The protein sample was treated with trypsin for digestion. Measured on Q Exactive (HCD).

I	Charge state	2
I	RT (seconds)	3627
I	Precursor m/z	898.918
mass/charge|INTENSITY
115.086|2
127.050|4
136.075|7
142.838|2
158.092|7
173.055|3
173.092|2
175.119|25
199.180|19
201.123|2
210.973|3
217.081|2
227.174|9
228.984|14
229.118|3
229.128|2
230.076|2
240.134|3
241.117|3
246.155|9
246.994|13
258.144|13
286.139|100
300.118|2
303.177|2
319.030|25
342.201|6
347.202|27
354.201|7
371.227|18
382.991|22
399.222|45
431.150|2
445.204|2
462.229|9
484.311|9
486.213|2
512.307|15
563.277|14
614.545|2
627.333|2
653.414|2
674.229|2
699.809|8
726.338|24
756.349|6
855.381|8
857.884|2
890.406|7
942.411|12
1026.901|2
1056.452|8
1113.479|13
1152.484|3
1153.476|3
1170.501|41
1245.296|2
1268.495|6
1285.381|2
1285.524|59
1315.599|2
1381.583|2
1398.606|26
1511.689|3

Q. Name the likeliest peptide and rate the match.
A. GDIIIDGGNSEYTDTAR [99%]

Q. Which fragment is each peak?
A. Imm-Y at 136.075, y1-NH3 at 158.092, b2 at 173.055, TA internal at 173.092, y1 at 175.119, II-CO internal at 199.180, DI-CO internal at 201.123, SE internal at 217.081, II internal at 227.174, DI internal at 229.118, y2-NH3 at 229.128, DGG internal at 230.076, y2 at 246.155, a3 at 258.144, b3 at 286.139, DII internal at 342.201, y3 at 347.202, a4 at 371.227, b4 at 399.222, y4-NH3 at 445.204, y4 at 462.229, a5 at 484.311, b5 at 512.307, y5 at 563.277, b6 at 627.333, y13²⁺ at 699.809, y6 at 726.338, y14²⁺ at 756.349, y7 at 855.381, p-NH3²⁺ at 890.406, y8 at 942.411, y9 at 1056.452, y10 at 1113.479, y11-H2O at 1152.484, y11-NH3 at 1153.476, y11 at 1170.501, y12-NH3 at 1268.495, y12 at 1285.524, y13-NH3 at 1381.583, y13 at 1398.606, y14 at 1511.689

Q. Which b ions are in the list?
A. b2, b3, b4, b5 and b6.

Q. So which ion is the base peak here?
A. m/z 286.139 is due to b3, that is, the first 3 residues (GDI), charge 1+.